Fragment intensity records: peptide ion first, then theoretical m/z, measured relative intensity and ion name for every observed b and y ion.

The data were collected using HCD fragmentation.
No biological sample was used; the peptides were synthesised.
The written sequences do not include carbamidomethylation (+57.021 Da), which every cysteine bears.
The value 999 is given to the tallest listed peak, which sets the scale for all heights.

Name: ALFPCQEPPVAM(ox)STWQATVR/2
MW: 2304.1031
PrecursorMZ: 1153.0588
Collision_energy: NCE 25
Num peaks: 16
175.12 55 y1
185.13 17 b2
446.27 22 y4
730.37 144 y13(2+)
846.38 181 b7
861.46 19 y7
948.49 17 y8
987.46 999 y17(2+)
1061.00 221 y18(2+)
1095.53 26 y9
1139.56 69 b10
1166.56 88 y10
1362.68 26 y12
1459.74 448 y13
1588.78 87 y14
1716.84 27 y15

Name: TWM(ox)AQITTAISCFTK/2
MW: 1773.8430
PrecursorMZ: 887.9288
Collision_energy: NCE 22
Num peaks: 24
147.11 58 y1
248.16 50 y2
288.13 171 b2
395.23 41 y3
435.17 175 b3
506.21 198 b4
555.26 107 y4
634.27 373 b5
642.29 513 y5
744.37 500 y13(2+)
747.35 478 b6
755.38 260 y6
826.41 259 y7
848.40 164 b7
927.46 313 y8
949.44 106 b8
1020.48 156 b9
1028.51 999 y9
1133.57 222 b10
1141.59 529 y10
1220.60 50 b11
1269.65 286 y11
1340.69 455 y12
1487.72 289 y13

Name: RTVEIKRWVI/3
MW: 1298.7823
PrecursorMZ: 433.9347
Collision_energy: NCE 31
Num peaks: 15
132.10 505 y1
231.17 44 y2
258.16 113 b2
351.23 81 y5(2+)
357.22 396 b3
407.77 184 y6(2+)
442.28 357 b7(2+)
486.27 999 b4
521.82 160 y8(2+)
535.32 196 b8(2+)
573.35 260 y4
584.85 257 b9(2+)
599.35 93 b5
701.45 436 y5
814.53 103 y6

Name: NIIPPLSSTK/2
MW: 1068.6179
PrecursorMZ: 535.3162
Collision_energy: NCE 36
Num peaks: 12
147.11 23 y1
228.13 517 b2
248.16 16 y2
316.68 24 y6(2+)
335.19 34 y3
341.22 96 b3
365.21 155 y7(2+)
422.22 111 y4
535.31 49 y5
632.36 312 y6
729.41 999 y7
842.50 147 y8

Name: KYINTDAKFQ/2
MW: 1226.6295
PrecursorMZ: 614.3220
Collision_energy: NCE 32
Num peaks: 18
147.08 999 y1
292.17 340 b2
294.14 809 y2
405.25 353 b3
422.24 343 y3
493.28 413 y4
519.29 67 b4
541.29 224 b9(2+)
608.30 210 y5
620.34 55 b5
709.35 294 y6
735.37 323 b6
806.40 500 b7
823.39 574 y7
934.50 427 b8
936.48 583 y8
1081.57 120 b9
1099.54 258 y9